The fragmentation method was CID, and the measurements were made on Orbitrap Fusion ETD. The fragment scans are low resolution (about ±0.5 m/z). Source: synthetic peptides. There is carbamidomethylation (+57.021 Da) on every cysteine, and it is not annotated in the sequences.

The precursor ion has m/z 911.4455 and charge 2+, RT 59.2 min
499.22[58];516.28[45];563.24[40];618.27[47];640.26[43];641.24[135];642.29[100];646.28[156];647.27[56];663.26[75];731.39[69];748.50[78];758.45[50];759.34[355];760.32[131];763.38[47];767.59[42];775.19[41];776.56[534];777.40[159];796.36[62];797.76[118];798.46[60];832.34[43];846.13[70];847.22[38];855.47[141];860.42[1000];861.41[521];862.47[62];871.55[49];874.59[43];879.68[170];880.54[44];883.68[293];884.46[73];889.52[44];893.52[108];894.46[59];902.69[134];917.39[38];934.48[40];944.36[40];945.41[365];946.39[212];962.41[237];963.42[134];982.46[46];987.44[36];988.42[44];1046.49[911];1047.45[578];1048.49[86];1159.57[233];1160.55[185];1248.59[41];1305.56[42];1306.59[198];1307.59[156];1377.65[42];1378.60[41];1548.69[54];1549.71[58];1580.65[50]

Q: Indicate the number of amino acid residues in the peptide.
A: It contains 15 residues.

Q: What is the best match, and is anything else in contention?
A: LCGNAFIWPSLFHM(+15.99)L
Certainty: secure, 99%

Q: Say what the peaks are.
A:
y(4): 563.24
y(6): 763.38
y(7): 860.42
y(8): 1046.49
y(9): 1159.57
y(10): 1306.59
y(11): 1377.65
y(13): 1548.69
b(5): 516.28
b(6): 663.26
b(8): 962.41
b(5)-NH3: 499.22
b(6)-NH3: 646.28
b(7)-H2O: 758.45
b(7)-NH3: 759.34
b(8)-H2O: 944.36
b(8)-NH3: 945.41
a(8): 934.48
precursor-H2O²⁺: 902.69
b(6)-NH3 13C: 647.27
b(7)-NH3 13C: 760.32
y(7) 13C: 861.41
b(8)-NH3 13C: 946.39
b(8) 13C: 963.42
y(8) 13C: 1047.45
y(9) 13C: 1160.55
y(10) 13C: 1307.59
y(11) 13C: 1378.60
y(13) 13C: 1549.71

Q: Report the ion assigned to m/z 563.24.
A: For m/z 563.24, the assignment is y(4): the last 4 residues (FHML), charge 1+.

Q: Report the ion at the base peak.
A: m/z 860.42: y(7), the last 7 residues (PSLFHML), charge 1+.